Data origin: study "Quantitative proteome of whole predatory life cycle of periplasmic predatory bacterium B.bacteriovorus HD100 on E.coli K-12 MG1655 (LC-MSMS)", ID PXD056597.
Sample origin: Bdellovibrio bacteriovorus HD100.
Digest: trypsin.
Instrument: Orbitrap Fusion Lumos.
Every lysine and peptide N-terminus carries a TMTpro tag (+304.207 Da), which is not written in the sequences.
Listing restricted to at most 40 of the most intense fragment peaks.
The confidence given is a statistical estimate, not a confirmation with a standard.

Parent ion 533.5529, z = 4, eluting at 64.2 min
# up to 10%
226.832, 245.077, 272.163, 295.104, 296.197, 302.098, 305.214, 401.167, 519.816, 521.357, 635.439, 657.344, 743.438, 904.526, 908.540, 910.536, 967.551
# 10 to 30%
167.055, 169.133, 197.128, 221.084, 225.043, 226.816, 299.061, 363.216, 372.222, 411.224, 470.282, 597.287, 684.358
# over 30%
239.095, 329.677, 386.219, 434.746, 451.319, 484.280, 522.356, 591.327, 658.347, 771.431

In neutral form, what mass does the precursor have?
2130.182 Da, where the mass equals 4 times (m/z − 1.00728).

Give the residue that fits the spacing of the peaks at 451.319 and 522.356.
Spacing 71.037 -> alanine (A), residue mass 71.037.

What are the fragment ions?
y1 at 451.319; y2 at 522.356; y3 at 635.439; b2^2 at 272.163; b3 at 658.347; b3^2 at 329.677; b4 at 771.431; b4^2 at 386.219; b5^2 at 434.746; b6 at 967.551; b6^2 at 484.280; b8^2 at 591.327; b10^2 at 684.358; a4 at 743.438; internal PV-CO at 169.133; internal PV at 197.128; internal DE at 245.077; internal PVV at 296.197; internal DAD at 302.098; internal VDAD at 401.167; internal PVVD at 411.224; internal PVVDAD at 597.287; intact tag at 305.214

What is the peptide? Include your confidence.
THDIPVVDADEIAK [0.99]